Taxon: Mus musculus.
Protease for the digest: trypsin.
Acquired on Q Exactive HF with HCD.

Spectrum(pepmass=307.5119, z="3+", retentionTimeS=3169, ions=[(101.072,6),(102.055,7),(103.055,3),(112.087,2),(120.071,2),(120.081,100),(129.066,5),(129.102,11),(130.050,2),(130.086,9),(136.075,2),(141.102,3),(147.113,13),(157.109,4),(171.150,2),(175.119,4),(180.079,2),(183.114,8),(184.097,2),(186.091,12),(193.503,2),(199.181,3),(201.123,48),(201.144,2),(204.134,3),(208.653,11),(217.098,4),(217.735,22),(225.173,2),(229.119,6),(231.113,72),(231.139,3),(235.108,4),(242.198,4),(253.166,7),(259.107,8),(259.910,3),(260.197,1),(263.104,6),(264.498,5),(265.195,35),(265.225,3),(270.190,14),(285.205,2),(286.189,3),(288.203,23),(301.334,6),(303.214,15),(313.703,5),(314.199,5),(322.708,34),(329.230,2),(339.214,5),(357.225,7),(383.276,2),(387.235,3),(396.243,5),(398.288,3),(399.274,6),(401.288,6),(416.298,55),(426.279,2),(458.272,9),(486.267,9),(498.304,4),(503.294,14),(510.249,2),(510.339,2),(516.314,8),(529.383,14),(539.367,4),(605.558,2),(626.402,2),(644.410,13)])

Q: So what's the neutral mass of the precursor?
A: The expression (m/z − 1.00728) × 3 evaluates to 919.514 Da.

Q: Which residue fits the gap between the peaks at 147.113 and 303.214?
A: Between the peaks lies a gap of 156.101, matching arginine (R), for which the residue mass is 156.101.

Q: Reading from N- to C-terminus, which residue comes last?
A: Lysine, K.

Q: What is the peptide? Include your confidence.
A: EFDLLRK
Probability correct: 0.99

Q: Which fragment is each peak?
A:
  147.11 y1
  303.21 y2
  416.30 y3
  208.65 y3^2
  529.38 y4
  265.20 y4^2
  644.41 y5
  322.71 y5^2
  396.24 y6^2
  264.50 y6^3
  129.10 y1-H2O
  130.09 y1-NH3
  285.21 y2-H2O
  286.19 y2-NH3
  398.29 y3-H2O
  399.27 y3-NH3
  626.40 y5-H2O
  313.70 y5-H2O^2
  387.24 y6-H2O^2
  259.11 b2-H2O
  102.06 a1
  201.12 int DL-CO
  229.12 int DL
  235.11 int FD-CO
  263.10 int FD
  383.28 int LLR
  498.30 int DLLR
  112.09 imm. R-NH3
  120.08 imm. F